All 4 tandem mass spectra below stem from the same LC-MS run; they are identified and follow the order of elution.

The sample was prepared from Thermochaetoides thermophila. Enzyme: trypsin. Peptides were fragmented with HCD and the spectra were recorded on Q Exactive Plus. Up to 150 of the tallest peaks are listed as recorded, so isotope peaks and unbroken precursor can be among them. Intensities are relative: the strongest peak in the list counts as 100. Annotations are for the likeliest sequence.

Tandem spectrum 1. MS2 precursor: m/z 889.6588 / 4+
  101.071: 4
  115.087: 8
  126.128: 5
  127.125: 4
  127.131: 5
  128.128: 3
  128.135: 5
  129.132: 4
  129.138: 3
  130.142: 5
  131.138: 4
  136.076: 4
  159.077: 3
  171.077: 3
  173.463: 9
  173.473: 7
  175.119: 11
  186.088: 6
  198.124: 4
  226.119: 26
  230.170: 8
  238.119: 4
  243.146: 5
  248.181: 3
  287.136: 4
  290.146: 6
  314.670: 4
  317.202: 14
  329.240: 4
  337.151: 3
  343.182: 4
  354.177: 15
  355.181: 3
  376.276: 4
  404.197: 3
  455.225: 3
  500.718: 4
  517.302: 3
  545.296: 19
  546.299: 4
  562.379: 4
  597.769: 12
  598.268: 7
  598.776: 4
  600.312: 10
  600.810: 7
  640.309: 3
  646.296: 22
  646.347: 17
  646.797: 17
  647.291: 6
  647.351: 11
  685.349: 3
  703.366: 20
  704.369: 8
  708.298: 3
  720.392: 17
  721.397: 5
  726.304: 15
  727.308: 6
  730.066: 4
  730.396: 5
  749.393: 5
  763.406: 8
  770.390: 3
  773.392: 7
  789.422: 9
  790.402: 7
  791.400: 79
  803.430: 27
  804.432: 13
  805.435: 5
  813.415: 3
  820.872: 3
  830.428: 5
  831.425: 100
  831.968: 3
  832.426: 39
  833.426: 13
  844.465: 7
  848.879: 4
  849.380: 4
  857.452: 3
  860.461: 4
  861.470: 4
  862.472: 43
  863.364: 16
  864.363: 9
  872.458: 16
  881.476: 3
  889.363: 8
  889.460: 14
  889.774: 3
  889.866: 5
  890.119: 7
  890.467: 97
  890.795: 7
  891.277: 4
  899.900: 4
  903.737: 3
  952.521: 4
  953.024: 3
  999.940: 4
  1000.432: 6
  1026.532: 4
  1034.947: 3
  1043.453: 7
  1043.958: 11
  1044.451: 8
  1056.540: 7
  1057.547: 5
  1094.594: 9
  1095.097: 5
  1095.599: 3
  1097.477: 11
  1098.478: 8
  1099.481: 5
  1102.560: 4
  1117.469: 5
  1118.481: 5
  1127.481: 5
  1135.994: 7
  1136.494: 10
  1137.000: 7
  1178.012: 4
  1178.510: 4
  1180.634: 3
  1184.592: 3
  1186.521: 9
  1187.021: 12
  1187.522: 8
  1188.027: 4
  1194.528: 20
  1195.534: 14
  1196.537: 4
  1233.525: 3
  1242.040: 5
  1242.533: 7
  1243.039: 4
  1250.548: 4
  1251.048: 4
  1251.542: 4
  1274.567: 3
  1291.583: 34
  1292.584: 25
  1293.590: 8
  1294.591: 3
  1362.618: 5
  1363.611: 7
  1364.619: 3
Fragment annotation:
831.425: b_6
832.426: b_6 isotope
1291.583: y_11
803.430: a_6
226.119: internal QP
1292.584: y_11 isotope
646.296: y_11^2
1194.528: y_10
703.366: b_5
545.296: b_3
646.797: y_11^2 isotope
646.347: b_4
863.364: y_7
354.177: internal QPQ
726.304: y_6
317.202: b_1
1195.534: y_10 isotope
804.432: a_6 isotope
833.426: b_6 2nd isotope
597.769: y_10^2
1187.021: y_22^2 isotope
1097.477: y_9
647.351: b_4 isotope
175.119: y_1
1043.958: y_19^2 isotope
1136.494: y_21^2 isotope
1186.521: y_22^2
864.363: y_7 isotope
704.369: b_5 isotope
1293.590: y_11 2nd isotope
230.170: cleaved tag
1098.478: y_9 isotope
1044.451: y_19^2 2nd isotope
1187.522: y_22^2 2nd isotope
1056.540: b_8
1043.453: y_19^2
598.268: y_10^2 isotope
1242.533: y_23-17^2 isotope
1137.000: y_21^2 2nd isotope
1363.611: y_12 isotope
1135.994: y_21^2
290.146: y_2
1000.432: y_8
727.308: y_6 isotope
186.088: internal GQ
127.131: tag reporter
126.128: tag reporter
1099.481: y_9 2nd isotope
1242.040: y_23-17^2
1057.547: b_8 isotope
1362.618: y_12
130.142: tag reporter
805.435: a_6 2nd isotope
128.135: tag reporter
1127.481: y_21-17^2
1251.542: y_23^2 2nd isotope
546.299: b_3 isotope
999.940: y_18^2
1243.039: y_23-17^2 2nd isotope
1250.548: y_23^2
127.125: tag reporter
198.124: internal QP-28
1251.048: y_23^2 isotope
1196.537: y_10 2nd isotope
101.071: imm Q
1178.510: y_22-17^2 isotope
848.879: y_15^2
129.132: tag reporter
287.136: internal TGQ
1188.027: y_22^2 3rd isotope
849.380: y_15^2 isotope
1178.012: y_22-17^2
131.138: tag reporter
136.076: imm Y
500.718: y_8^2
1364.619: y_12 2nd isotope
685.349: b_5-18
129.138: tag reporter
517.302: a_3
1184.592: b_9
355.181: internal QPQ isotope
455.225: internal PQQT
128.128: tag reporter
1294.591: y_11 3rd isotope
159.077: internal TG
708.298: y_6-18
640.309: internal PQQTGQ
813.415: b_6-18
1034.947: y_19-17^2
1274.567: y_11-17
Best match: [TMT6plex]-SPMTGQPQQTGQSSNTGYNAPPPHHGSYEDR (very high, 99%)
Chemical formula: C146[13C]4H224N45[15N]O53S
Precursor error: -0.3 ppm
Intensity explained: 62%
Cleavages seen: 20 of 30

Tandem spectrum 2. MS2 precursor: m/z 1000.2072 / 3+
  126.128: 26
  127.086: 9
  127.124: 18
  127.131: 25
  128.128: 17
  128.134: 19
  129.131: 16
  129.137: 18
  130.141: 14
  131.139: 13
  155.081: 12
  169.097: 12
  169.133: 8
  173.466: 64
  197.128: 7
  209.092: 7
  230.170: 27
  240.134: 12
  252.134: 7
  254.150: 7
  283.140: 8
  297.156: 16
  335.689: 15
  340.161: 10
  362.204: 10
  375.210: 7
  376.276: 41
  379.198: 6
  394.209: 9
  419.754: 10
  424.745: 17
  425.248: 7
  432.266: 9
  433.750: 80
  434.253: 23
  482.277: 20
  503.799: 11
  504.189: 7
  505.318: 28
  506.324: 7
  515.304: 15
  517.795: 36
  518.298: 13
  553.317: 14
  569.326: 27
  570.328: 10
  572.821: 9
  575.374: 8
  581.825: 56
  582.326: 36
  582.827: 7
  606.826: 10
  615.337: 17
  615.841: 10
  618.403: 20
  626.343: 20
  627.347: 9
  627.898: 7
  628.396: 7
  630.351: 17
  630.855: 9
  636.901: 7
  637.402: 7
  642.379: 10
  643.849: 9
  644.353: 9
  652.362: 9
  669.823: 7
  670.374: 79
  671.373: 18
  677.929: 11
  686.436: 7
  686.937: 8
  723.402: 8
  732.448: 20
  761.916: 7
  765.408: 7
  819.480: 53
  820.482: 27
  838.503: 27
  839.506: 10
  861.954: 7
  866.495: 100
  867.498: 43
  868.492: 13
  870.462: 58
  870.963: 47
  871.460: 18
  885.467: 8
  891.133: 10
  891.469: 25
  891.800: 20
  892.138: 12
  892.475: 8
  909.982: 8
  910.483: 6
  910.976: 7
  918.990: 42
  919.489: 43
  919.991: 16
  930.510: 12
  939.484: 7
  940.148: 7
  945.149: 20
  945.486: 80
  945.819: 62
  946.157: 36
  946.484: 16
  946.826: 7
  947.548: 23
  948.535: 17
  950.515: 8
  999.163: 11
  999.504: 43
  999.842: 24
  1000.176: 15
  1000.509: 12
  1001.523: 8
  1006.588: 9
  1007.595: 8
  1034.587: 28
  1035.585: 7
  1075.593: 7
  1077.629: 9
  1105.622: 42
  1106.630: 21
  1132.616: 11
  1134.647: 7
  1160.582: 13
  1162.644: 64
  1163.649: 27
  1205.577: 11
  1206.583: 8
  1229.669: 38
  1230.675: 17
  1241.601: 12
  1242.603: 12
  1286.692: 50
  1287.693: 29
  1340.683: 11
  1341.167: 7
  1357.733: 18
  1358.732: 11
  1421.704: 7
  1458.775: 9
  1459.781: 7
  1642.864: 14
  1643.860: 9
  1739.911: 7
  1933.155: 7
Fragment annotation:
866.495: b_6
433.750: b_6^2
670.374: b_4
1162.644: b_10
870.462: y_15^2
581.825: b_10^2
819.480: y_5
1286.692: y_10
870.963: y_15^2 isotope
919.489: y_16^2 isotope
867.498: b_6 isotope
1105.622: b_9
918.990: y_16^2
376.276: y_1
1229.669: y_9
517.795: b_8^2
582.326: b_10^2 isotope
1287.693: y_10 isotope
505.318: y_2
1034.587: b_8
569.326: b_3
1163.649: b_10 isotope
838.503: a_6
820.482: y_5 isotope
230.170: cleaved tag
126.128: tag reporter
127.131: tag reporter
434.253: b_6^2 isotope
1106.630: b_9 isotope
618.403: y_3
732.448: y_4
482.277: b_7^2
128.134: tag reporter
127.124: tag reporter
871.460: y_15^2 2nd isotope
671.373: b_4 isotope
1357.733: y_11
129.137: tag reporter
630.351: b_11^2
615.337: y_9^2
128.128: tag reporter
424.745: b_6-18^2
1230.675: y_9 isotope
919.991: y_16^2 2nd isotope
297.156: internal PAAG
129.131: tag reporter
335.689: b_4^2
1642.864: y_14
130.141: tag reporter
553.317: b_9^2
518.298: b_8^2 isotope
131.139: tag reporter
155.081: internal GP
930.510: y_6-17
169.097: internal PA
240.134: internal PAA
1358.732: y_11 isotope
1132.616: y_8
839.506: a_6 isotope
642.379: a_4
570.328: b_3 isotope
615.841: y_9^2 isotope
340.161: internal THT
606.826: y_9-17^2
1006.588: a_8
652.362: b_4-18
643.849: y_10^2
644.353: y_10^2 isotope
1643.860: y_14 isotope
432.266: b_2
1077.629: a_9
127.086: internal GP-28
630.855: b_11^2 isotope
1458.775: y_12
572.821: b_10-18^2
394.209: internal PAAGP
283.140: internal PGQ
1007.595: a_8 isotope
169.133: internal PV-28
885.467: b_17^2
909.982: y_16-18^2
1134.647: a_10
1035.585: b_8 isotope
506.324: y_2 isotope
861.954: y_15-17^2
1075.593: y_7
425.248: b_6-18^2 isotope
1459.781: y_12 isotope
197.128: internal PV
1739.911: y_15
761.916: b_14-18^2
252.134: internal GPP
582.827: b_10^2 2nd isotope
375.210: b_5-18^2
910.483: y_16-18^2 isotope
379.198: internal PPPS
Best match: [TMT6plex]-TTHTPVPAAGPPPSTAGPGQQSNLEK[TMT6plex] (very high, 99%)
Chemical formula: C125[13C]8H214N34[15N]2O42
Precursor error: +2.4 ppm
Intensity explained: 71%
Cleavages seen: 21 of 25

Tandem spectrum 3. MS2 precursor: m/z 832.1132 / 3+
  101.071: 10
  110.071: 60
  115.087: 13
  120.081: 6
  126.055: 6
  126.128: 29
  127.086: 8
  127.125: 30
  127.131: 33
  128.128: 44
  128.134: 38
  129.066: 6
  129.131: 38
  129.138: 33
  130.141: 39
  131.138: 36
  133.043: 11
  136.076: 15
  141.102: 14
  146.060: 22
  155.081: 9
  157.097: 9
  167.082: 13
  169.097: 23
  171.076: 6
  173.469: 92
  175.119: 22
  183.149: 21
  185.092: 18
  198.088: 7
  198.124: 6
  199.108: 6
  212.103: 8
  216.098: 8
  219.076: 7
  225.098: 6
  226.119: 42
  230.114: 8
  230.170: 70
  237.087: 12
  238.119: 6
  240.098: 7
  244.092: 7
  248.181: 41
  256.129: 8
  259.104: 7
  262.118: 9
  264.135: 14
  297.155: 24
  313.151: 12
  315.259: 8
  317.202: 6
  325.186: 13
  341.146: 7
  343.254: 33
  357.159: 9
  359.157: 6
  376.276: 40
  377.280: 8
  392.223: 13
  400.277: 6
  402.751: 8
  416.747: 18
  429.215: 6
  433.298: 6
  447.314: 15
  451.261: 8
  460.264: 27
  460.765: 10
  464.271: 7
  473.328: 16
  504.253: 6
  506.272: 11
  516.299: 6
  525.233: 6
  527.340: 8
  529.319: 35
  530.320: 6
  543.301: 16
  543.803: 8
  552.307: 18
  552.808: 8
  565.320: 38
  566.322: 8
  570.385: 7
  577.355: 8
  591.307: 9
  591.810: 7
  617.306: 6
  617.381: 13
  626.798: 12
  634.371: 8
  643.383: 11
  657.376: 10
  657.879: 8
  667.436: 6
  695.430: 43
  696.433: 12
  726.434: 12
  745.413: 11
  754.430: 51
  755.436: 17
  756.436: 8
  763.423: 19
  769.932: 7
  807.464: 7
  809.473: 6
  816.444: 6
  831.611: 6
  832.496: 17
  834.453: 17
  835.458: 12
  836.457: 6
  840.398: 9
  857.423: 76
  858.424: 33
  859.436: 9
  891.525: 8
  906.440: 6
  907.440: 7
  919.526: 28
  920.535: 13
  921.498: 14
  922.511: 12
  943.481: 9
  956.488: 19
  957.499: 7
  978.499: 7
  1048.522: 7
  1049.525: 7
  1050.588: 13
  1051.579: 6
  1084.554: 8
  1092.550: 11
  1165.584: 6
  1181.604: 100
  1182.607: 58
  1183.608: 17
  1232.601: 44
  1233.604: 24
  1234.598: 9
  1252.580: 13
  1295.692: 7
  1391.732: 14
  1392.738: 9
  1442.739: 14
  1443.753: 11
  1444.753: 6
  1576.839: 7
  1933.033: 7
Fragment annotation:
1181.604: y_11
857.423: y_8
230.170: cleaved tag
110.071: imm H
1182.607: y_11 isotope
128.128: tag reporter
695.430: b_5
130.141: tag reporter
129.131: tag reporter
128.134: tag reporter
131.138: tag reporter
129.138: tag reporter
858.424: y_8 isotope
343.254: b_1
127.131: tag reporter
127.125: tag reporter
126.128: tag reporter
919.526: b_7
460.264: b_7^2
175.119: y_1
956.488: y_9
416.747: b_6^2
552.307: b_9^2
1183.608: y_11 2nd isotope
543.301: b_9-18^2
1391.732: y_13
920.535: b_7 isotope
325.186: internal PQV
696.433: b_5 isotope
101.071: imm Q
657.376: b_11^2
460.765: b_7^2 isotope
1392.738: y_13 isotope
591.307: y_11^2
840.398: y_8-17
256.129: internal SPA
543.803: b_9-18^2 isotope
1084.554: y_10
527.340: b_3
657.879: b_11^2 isotope
451.261: b_7-18^2
891.525: a_7
315.259: a_1
552.808: b_9^2 isotope
591.810: y_11^2 isotope
957.499: y_9 isotope
769.932: b_13^2
667.436: a_5
238.119: internal SPA-18
429.215: y_8^2
504.253: y_5
Best match: [TMT6plex]-IPSPAHSPSPIPQVPQQSGGQR (high, 90%)
Chemical formula: C106[13C]4H177N32[15N]O33
Precursor error: -4.5 ppm
Intensity explained: 48%
Cleavages seen: 12 of 21

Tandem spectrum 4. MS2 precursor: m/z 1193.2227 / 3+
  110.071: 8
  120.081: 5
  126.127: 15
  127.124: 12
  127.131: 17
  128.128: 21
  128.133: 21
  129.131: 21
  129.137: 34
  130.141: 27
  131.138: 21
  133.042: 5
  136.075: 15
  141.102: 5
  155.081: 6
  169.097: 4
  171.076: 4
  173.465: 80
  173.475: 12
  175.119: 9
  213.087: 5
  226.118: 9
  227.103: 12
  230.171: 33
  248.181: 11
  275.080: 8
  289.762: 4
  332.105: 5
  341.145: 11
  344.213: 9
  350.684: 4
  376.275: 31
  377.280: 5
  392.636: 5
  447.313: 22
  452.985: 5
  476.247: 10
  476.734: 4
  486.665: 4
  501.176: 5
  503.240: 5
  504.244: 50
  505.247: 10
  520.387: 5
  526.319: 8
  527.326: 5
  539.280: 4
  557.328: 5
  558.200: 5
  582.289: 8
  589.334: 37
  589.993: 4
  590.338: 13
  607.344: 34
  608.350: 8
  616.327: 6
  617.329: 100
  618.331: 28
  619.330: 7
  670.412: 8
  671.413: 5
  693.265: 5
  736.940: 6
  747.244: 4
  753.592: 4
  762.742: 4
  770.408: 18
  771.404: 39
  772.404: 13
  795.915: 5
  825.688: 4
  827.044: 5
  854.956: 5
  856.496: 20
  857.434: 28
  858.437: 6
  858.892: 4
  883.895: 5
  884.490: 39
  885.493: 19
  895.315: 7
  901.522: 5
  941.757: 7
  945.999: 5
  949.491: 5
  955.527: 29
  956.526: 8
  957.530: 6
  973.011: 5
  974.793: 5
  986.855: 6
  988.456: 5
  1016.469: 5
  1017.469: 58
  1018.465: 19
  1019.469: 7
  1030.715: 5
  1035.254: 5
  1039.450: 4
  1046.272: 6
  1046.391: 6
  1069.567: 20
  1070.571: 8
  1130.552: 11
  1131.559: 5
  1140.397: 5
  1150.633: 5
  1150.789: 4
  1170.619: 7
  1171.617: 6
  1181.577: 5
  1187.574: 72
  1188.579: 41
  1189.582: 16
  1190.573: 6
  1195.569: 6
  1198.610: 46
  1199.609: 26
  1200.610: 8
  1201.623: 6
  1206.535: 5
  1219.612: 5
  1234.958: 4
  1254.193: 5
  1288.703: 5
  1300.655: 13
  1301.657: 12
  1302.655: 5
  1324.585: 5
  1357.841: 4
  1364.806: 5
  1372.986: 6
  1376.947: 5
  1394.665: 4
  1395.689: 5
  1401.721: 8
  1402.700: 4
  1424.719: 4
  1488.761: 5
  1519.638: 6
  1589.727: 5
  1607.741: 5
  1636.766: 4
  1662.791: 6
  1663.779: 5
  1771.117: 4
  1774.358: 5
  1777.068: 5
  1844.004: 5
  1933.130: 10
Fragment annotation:
617.329: b_3
1187.574: y_8
1017.469: y_6
504.244: b_2
1198.610: b_9
1188.579: y_8 isotope
884.490: b_6
771.404: b_5
589.334: a_3
129.137: tag reporter
607.344: y_3
230.171: cleaved tag
376.275: y_1
955.527: b_7
618.331: b_3 isotope
857.434: y_5
130.141: tag reporter
1199.609: b_9 isotope
447.313: y_2
129.131: tag reporter
128.128: tag reporter
128.133: tag reporter
131.138: tag reporter
856.496: a_6
1069.567: b_8
885.493: b_6 isotope
1018.465: y_6 isotope
770.408: y_4
127.131: tag reporter
1189.582: y_8 2nd isotope
136.075: imm Y
126.127: tag reporter
1300.655: y_9
772.404: b_5 isotope
590.338: a_3 isotope
1301.657: y_9 isotope
127.124: tag reporter
227.103: internal EP
341.145: internal NEP
1130.552: y_7
476.247: a_2
505.247: b_2 isotope
344.213: b_1
956.526: b_7 isotope
1401.721: y_10
608.350: y_3 isotope
582.289: internal PGIANE
275.080: internal NC[Carbamidomethyl]
1070.571: b_8 isotope
1200.610: b_9 2nd isotope
619.330: b_3 2nd isotope
1170.619: a_9
1019.469: y_6 2nd isotope
957.530: b_7 2nd isotope
858.437: y_5 isotope
1171.617: a_9 isotope
1201.623: b_9 3rd isotope
155.081: internal PG
1131.559: y_7 isotope
133.042: imm C(cam)
1302.655: y_9 2nd isotope
332.105: internal NC[Carbamidomethyl]G
501.176: internal PENC[Carbamidomethyl]
1181.577: b_9-17
377.280: y_1 isotope
558.200: internal PENC[Carbamidomethyl]G
1424.719: b_11
Best match: [TMT6plex]-NC[Carbamidomethyl]IPGIANEPENC[Carbamidomethyl]GYGNSTIGLC[Carbamidomethyl]SYC[Carbamidomethyl]AK[TMT6plex] (very high, 99%)
Chemical formula: C144[13C]8H239N39[15N]2O50S4
Precursor error: -1.4 ppm
Intensity explained: 71%
Cleavages seen: 19 of 27